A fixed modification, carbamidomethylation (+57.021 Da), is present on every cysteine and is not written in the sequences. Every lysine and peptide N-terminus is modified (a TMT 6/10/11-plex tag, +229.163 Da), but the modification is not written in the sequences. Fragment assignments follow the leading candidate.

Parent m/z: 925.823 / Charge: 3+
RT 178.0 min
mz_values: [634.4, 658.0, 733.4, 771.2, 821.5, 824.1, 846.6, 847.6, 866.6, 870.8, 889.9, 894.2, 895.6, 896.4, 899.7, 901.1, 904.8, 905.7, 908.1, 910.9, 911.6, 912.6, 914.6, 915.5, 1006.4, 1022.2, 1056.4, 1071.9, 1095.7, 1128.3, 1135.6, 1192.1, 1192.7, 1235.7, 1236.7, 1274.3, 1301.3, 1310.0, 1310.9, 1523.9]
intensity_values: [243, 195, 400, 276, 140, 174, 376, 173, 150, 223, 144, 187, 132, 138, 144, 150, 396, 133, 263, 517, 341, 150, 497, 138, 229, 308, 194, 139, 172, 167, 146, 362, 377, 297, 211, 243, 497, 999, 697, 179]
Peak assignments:
y11 2+: 658.0
y13 2+: 771.2
y14 2+: 821.5
y17 2+: 1022.2
y19 2+: 1128.3
y21 2+: 1192.1
b4: 634.4
b5: 733.4
b6: 846.6
b9: 1235.7
b21 2+: 1301.3
b6 isotope: 847.6
b9 isotope: 1236.7
Match: YGALVICQTPEQITNLEEVGRR [0.90]
PTMs: only the fixed ones
Calculated monoisotopic mass: 2774.4588 Da
Intensity explained: 33%
Backbone bonds with an ion: 9 of 21
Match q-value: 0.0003
Protein match: Elongation factor Ts, mitochondrial (Tsfm, Q9QYU2)
Protein's organism: Rattus norvegicus
Neutral mass: 2774.447 Da

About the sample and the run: The sample was taken from Rattus norvegicus. Sample conditions: strain: Han Wistar (RjHan:WI); time: 12 weeks on diet; diet: CDAA and CSAA animals mixed in one TMT plex. Peptides were generated by digestion with trypsin. How were the spectra acquired? On Orbitrap Fusion Lumos, using CID. Fragment masses are of low resolution, good to about 0.5 m/z.